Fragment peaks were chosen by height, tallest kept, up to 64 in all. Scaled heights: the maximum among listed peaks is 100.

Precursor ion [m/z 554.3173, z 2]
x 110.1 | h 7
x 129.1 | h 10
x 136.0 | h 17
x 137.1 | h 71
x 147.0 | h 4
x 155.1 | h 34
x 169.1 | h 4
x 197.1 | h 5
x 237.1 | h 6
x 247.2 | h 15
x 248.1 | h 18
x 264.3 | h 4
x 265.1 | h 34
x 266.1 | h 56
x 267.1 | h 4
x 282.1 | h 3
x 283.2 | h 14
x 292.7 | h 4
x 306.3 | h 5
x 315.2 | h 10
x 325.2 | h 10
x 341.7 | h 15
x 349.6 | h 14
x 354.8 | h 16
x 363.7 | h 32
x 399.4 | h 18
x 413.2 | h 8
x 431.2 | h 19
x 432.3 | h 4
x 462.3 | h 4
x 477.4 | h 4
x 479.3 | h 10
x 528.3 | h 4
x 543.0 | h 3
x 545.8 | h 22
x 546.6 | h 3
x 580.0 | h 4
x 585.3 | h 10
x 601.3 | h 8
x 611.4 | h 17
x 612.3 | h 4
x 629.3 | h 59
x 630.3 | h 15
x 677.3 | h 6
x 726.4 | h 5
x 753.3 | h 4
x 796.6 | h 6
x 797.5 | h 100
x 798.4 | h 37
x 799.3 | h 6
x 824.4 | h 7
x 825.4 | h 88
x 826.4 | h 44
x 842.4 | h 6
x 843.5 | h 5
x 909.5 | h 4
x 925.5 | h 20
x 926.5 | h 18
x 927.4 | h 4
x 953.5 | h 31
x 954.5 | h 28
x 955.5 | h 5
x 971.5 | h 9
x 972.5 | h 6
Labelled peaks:
| m/z | ion |
|---|---|
| 155.1 | y1 +K(+8.01) |
| 283.2 | y2 +Q |
| 479.3 | y4 +PV |
| 677.3 | y6 +PT |
| 265.1 | b2 +YT |
| 431.2 | b3 +R(+10.01) |
| 528.3 | b4 +P |
| 629.3 | b5 +T |
| 315.2 | b5++ |
| 726.4 | b6 +P |
| 363.7 | b6++ |
| 825.4 | b7 +V |
| 953.5 | b8 +Q |
| 137.1 | y1-H2O |
| 266.1 | y2-NH3 |
| 462.3 | y4-NH3 |
| 247.2 | b2-H2O |
| 248.1 | b2-NH3 |
| 413.2 | b3-H2O |
| 611.4 | b5-H2O |
| 237.1 | a2 |
| 601.3 | a5 |
| 925.5 | a8 |
| 432.3 | b3 isotope |
| 630.3 | b5 isotope |
| 826.4 | b7 isotope |
Sequences that fit: {"YTR(+10.01)PTPVQK(+8.01)": "99%"}
Chemical formula: C37[13C]12H80N8[15N]6O14; Calculated monoisotopic mass: 1106.6203 Da; Precursor mass error: -0.2 ppm; Backbone bonds with an ion: 7 of 8; Stretches of unproven order: Y1-T2

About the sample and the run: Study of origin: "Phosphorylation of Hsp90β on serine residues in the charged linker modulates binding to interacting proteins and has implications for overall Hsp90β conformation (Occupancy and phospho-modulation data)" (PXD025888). Sampled organism(s): Homo sapiens. Instrument used: Orbitrap Fusion. The fragment scans are low resolution (about ±0.5 m/z).